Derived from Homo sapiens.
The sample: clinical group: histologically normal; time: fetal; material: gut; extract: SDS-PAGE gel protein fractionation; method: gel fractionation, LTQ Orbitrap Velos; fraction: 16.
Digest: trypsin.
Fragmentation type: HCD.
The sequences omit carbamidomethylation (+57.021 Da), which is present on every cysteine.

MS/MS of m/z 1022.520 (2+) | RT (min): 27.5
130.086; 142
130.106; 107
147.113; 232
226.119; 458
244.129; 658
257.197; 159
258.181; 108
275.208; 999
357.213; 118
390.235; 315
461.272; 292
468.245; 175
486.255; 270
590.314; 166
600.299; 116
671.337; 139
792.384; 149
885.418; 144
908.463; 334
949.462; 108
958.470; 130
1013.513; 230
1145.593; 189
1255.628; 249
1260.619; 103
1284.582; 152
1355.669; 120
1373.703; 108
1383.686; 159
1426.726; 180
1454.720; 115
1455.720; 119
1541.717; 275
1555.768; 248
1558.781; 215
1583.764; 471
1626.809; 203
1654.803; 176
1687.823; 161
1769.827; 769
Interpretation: LDKENALDRAEQAEADKK - 50%; LDKENAIDRAEQAEADKK - 50%
Leucine and isoleucine cannot be told apart here.
Observed mass: 2043.025 Da
Assigned peaks (top candidate):
- y1-NH3, 130.09
- y1, 147.11
- int(DK), 244.13
- y2-H2O, 257.20
- y2-NH3, 258.18
- y2, 275.21
- b3, 357.21
- y3, 390.24
- y4, 461.27
- b4-H2O, 468.25
- b4, 486.26
- y5, 590.31
- b5, 600.30
- b6, 671.34
- b14^2, 792.38
- b16^2, 885.42
- y16^2, 908.46
- b17^2, 949.46
- precursor-H2O^2, 1013.51
- y10, 1145.59
- b11, 1255.63
- y11, 1260.62
- y12, 1373.70
- b12, 1383.69
- y13-H2O, 1426.73
- b13, 1454.72
- b13 isotope, 1455.72
- a14, 1555.77
- y14, 1558.78
- b14, 1583.76
- a15, 1626.81
- b15, 1654.80
- y15, 1687.82
- b16, 1769.83